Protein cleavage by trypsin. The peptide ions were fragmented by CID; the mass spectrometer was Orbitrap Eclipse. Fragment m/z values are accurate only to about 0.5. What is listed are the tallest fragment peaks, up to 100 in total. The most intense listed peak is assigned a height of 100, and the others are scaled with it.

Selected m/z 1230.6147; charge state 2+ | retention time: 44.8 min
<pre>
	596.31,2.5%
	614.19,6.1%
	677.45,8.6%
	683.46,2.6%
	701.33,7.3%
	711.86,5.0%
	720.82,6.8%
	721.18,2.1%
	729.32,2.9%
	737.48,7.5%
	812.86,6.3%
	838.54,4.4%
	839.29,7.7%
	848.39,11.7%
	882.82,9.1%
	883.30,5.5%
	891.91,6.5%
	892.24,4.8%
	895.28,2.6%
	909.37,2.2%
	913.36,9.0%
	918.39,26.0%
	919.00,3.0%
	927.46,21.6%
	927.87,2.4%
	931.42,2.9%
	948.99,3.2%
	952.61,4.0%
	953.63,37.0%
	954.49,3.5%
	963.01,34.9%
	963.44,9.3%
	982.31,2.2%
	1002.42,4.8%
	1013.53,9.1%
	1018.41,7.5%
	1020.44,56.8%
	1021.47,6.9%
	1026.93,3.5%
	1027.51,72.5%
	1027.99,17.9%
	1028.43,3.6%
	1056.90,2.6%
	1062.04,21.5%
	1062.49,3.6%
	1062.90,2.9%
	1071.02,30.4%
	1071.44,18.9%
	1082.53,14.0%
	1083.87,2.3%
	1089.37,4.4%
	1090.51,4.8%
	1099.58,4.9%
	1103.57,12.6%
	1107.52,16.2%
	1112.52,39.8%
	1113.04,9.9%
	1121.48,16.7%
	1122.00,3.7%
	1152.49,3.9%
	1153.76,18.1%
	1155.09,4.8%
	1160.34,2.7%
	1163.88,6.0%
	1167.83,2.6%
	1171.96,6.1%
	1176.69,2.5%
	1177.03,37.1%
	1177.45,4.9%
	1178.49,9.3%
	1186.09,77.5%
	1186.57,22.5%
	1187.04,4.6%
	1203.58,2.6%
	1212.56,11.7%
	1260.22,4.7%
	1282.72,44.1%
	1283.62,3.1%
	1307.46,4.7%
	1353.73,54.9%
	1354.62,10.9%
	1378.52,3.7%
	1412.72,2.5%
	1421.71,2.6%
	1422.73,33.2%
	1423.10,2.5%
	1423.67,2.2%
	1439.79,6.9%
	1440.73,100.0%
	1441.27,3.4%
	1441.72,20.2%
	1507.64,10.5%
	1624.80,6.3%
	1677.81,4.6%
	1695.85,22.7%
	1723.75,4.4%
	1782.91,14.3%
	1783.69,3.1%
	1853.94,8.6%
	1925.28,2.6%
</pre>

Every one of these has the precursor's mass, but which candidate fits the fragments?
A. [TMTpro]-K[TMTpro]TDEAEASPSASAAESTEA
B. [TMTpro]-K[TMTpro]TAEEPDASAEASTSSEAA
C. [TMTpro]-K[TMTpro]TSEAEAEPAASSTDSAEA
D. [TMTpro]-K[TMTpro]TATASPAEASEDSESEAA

[TMTpro]-K[TMTpro]TDEAEASPSASAAESTEA, listed as A.

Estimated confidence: 0.99
Ions assigned:
mz,ion
737.48,b1
838.54,b2
848.39,b11^2
927.46,b13^2
953.63,b3
954.49,b3 isotope
963.01,b14^2
1002.42,y11-H2O
1020.44,y11
1021.47,y11 isotope
1027.51,b15^2
1071.02,b16^2
1082.53,b4
1089.37,y12-H2O
1107.52,y12
1121.48,b17^2
1153.76,b5
1178.49,y13
1186.09,b18^2
1282.72,b6
1283.62,b6 isotope
1307.46,y14
1353.73,b7
1354.62,b7 isotope
1378.52,y15
1412.72,a8
1422.73,b8-H2O
1440.73,b8
1507.64,y16
1624.80,b10
1677.81,b11-H2O
1695.85,b11
1723.75,y18
1782.91,b12
1853.94,b13